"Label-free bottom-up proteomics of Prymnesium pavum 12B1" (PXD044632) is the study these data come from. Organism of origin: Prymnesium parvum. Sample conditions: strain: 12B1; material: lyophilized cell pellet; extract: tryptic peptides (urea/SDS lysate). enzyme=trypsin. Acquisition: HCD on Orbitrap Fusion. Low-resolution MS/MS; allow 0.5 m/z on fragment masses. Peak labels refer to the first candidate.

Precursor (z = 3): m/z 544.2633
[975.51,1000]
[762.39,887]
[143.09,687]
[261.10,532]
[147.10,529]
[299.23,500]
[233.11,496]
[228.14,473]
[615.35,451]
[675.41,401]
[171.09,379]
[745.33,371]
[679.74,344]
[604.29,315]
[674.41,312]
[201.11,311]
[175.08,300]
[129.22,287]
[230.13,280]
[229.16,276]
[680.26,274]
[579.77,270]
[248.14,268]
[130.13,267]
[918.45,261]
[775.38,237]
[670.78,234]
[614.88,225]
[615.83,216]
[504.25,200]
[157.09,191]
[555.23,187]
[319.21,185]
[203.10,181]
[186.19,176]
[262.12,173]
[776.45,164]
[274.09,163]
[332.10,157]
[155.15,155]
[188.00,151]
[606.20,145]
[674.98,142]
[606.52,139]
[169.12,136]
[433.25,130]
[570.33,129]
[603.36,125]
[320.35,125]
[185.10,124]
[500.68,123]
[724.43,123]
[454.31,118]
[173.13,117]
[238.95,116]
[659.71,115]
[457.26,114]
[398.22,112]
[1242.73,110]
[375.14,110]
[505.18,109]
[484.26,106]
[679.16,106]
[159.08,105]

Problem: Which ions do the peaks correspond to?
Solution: 147.10 -> y1, 248.14 -> y2, 319.21 -> y3, 433.25 -> y4, 504.25 -> y5, 603.36 -> y6, 674.41 -> y7, 775.38 -> y8, 500.68 -> y10++, 579.77 -> y12++, 614.88 -> y13++, 679.74 -> y14++, 745.33 -> y15++, 143.09 -> b2, 274.09 -> b3, 230.13 -> y2-H2O, 555.23 -> b12-H2O++, 375.14 -> a4

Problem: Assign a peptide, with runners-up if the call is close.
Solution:
#1 AAMEAGTSHTAVANATK	99%

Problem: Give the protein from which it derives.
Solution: HAD-like domain-containing protein (AB1Y20_014827, A0AB34JVD6), residues 147 to 163.